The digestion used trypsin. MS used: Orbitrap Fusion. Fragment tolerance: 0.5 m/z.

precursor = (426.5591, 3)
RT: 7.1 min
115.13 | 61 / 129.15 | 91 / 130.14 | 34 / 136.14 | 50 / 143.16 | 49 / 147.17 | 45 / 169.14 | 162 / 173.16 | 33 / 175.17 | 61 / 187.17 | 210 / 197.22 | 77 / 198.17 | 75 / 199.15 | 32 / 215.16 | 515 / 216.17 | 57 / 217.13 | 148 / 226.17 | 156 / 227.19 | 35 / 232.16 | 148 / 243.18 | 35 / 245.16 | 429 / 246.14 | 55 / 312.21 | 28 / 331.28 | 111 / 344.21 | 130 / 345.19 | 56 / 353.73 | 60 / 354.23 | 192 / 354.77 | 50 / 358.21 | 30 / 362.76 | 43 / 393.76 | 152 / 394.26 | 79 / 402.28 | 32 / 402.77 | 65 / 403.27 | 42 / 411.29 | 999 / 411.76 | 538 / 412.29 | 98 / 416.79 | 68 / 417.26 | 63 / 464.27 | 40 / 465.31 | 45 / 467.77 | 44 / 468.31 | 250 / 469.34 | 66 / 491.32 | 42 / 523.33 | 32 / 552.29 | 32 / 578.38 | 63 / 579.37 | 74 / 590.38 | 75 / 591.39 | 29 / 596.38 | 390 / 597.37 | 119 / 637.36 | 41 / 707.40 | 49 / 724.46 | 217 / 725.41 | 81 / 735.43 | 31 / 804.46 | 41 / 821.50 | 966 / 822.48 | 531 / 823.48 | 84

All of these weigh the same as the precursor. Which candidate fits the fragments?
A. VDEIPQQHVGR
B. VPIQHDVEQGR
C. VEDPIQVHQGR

A

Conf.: very high, 99%
Peaks accounted for: 175.17 [y1], 232.16 [y2], 331.28 [y3], 468.31 [y4], 596.38 [y5], 724.46 [y6], 362.76 [y6²⁺], 821.50 [y7], 411.29 [y7²⁺], 467.77 [y8²⁺], 393.76 [y10³⁺], 215.16 [b2], 344.21 [b3], 552.29 [b10²⁺], 187.17 [a2], 469.34 [y4 isotope], 597.37 [y5 isotope], 725.41 [y6 isotope], 822.48 [y7 isotope]